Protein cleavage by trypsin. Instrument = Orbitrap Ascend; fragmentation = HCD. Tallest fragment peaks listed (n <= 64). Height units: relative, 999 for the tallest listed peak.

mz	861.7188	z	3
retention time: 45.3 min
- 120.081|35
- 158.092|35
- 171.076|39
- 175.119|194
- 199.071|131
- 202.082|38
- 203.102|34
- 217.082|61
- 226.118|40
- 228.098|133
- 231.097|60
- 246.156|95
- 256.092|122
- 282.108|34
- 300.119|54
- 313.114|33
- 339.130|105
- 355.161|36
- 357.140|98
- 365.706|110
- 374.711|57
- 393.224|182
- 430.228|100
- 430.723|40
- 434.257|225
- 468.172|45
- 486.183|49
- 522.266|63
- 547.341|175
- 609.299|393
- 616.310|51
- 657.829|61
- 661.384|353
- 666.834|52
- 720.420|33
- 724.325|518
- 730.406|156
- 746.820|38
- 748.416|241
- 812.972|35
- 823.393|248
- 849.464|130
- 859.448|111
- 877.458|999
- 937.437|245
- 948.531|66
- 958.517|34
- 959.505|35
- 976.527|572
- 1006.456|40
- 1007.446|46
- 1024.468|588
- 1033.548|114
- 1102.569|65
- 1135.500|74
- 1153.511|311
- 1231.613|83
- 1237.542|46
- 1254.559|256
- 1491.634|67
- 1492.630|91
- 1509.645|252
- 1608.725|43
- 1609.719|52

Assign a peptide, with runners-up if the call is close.
[+304.2071]-ELNSEVGS[+79.9663]ETESNVDSEFAR (confident, 99%)

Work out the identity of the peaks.
y_1 (175.119), y_2 (246.156), y_3 (393.224), y_4 (522.266), y_5 (609.299), y_6 (724.325), y_7 (823.393), y_8 (937.437), y_9 (1024.468), y_10 (1153.511), y_11 (1254.559), b_1 (434.257), b_2 (547.341), b_3 (661.384), b_4 (748.416), b_5 (877.458), b_6 (976.527), b_7 (1033.548), y_1-NH3 (158.092), y_9-H2O (1006.456), y_9-NH3 (1007.446), y_10-H2O (1135.500), y_11-NH3 (1237.542), y_14-H3PO4 (1509.645), y_15-H3PO4 (1608.725), b_4-H2O (730.406), b_5-H2O (859.448), b_6-H2O (958.517), b_6-NH3 (959.505), b_8-H3PO4 (1102.569), b_9-H3PO4 (1231.613), a_4 (720.420), a_5 (849.464), a_6 (948.531), SE-H2O internal (199.071), NS internal (202.082), ET-CO internal (203.102), SE internal (217.082), ET internal (231.097), imm(F) (120.081), y_15-H3PO4 13C (1609.719)

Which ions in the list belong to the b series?
b1, b2, b3, b4, b5, b6 and b7.